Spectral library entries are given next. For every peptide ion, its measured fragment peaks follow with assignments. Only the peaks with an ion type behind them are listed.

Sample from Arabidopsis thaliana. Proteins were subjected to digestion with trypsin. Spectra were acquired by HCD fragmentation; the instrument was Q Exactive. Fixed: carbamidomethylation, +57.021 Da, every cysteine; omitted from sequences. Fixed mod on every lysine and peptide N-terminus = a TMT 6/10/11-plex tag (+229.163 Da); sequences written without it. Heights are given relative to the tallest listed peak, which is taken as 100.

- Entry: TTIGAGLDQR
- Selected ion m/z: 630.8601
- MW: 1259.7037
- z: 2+
m/z (Th)  int  Ion
112.088  5  imm(R-NH3)
158.094  6  y1-NH3
175.119  26  y1
230.171  29  tag ion
244.097  2  internal DQ
285.170  6  y2-H2O
286.152  12  y2-NH3
303.179  100  y2
303.220  7  a1
331.219  9  b1
404.276  3  a2
414.257  3  b2-H2O
432.268  14  b2
517.356  6  a3
545.349  12  b3
602.372  12  b4
645.414  3  a5
673.410  9  b5
730.433  21  b6
829.459  4  y8
843.510  5  b7
958.537  28  b8
$$$$
Conf.: strong, 90%